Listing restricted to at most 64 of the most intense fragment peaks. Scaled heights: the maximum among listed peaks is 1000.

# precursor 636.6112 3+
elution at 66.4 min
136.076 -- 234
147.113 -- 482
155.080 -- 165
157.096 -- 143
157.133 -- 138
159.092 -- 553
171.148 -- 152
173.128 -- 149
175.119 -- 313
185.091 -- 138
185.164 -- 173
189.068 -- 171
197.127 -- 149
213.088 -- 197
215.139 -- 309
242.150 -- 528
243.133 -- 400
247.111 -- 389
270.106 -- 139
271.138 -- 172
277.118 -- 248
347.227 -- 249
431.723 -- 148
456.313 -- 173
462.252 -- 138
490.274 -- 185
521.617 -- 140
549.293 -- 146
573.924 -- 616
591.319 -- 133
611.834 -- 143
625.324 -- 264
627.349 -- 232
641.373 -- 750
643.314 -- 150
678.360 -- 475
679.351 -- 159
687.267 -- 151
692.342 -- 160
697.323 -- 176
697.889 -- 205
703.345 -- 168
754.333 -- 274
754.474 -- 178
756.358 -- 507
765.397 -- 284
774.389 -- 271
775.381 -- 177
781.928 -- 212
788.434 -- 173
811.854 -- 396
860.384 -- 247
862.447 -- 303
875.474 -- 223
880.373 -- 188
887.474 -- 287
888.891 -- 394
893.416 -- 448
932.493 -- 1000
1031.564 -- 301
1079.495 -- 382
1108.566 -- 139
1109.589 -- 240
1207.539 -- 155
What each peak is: [(136.076, "imm. Y"), (147.113, "y1"), (159.092, "imm. W"), (189.068, "b2"), (270.106, "internal GPD"), (347.227, "y3"), (462.252, "y4"), (573.924, "y13+++"), (625.324, "y5"), (697.323, "y10++"), (754.333, "y11++"), (756.358, "y6"), (811.854, "y12++"), (860.384, "y13++"), (880.373, "y14-NH3++"), (888.891, "y14++"), (893.416, "y7"), (1079.495, "y8"), (1207.539, "y9")]
Candidate: MGPDNWQWHMYDTVK (confidence 99%)
PTMs: none
Elemental formula: C86H118N22O24S2
Theoretical neutral mass: 1906.8131 Da
Cleavages seen: 13 of 14
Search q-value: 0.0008

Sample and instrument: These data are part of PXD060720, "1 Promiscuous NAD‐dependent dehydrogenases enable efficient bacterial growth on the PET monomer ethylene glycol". The sample material stems from Paracoccus denitrificans SD1. enzyme=trypsin. Measured on Orbitrap Exploris 480 (HCD).